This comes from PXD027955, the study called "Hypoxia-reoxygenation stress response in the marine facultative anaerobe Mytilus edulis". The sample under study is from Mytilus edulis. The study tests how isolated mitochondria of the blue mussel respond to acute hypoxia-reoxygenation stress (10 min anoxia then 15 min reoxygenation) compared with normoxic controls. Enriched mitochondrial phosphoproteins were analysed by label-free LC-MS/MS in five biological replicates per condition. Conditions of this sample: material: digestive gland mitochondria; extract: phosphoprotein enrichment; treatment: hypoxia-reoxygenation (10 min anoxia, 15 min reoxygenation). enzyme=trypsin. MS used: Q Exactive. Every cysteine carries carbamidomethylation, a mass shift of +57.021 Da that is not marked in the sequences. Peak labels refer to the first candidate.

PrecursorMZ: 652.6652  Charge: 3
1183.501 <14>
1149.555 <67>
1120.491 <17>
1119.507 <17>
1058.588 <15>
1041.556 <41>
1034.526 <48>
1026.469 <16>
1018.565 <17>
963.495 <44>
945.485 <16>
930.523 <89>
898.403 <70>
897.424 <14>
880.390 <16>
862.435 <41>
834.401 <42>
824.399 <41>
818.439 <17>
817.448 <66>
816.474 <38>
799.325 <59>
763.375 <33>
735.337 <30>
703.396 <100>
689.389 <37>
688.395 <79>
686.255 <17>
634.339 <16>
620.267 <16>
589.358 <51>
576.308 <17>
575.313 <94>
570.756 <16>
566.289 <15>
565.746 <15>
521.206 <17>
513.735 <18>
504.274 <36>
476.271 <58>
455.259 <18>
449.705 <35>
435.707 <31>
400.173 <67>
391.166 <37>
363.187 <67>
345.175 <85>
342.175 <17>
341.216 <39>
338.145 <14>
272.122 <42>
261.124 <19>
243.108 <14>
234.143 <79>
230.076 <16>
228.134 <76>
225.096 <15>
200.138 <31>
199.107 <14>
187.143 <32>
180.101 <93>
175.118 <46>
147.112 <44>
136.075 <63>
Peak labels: 147.112 y1; 200.138 internal VQ-CO; 225.096 internal HS; 228.134 internal VQ; 234.143 y2; 243.108 internal QN; 261.124 b2; 338.145 internal EAH; 341.216 internal LNL; 342.175 internal NVQ; 345.175 y3-H2O; 363.187 y3; 391.166 b7-H2O^2; 400.173 b7^2; 449.705 b8^2; 455.259 internal VQNL; 476.271 y4; 513.735 b9^2; 570.756 b10^2; 589.358 y5; 703.396 y6; 735.337 b7-CH4SO; 799.325 b7; 816.474 y7; 880.390 b8-H2O; 898.403 b8; 930.523 y8; 1026.469 b9; 1041.556 y9-NH3; 1058.588 y9
Likeliest peptide: IM[Oxidation]EAHSNVQNLNLIESK
Reliability: almost certain
Mass error: -2.3 ppm; Bond coverage: 11 of 16; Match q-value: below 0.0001; Order not fixed by the main ion series: I1-M2, E3-N7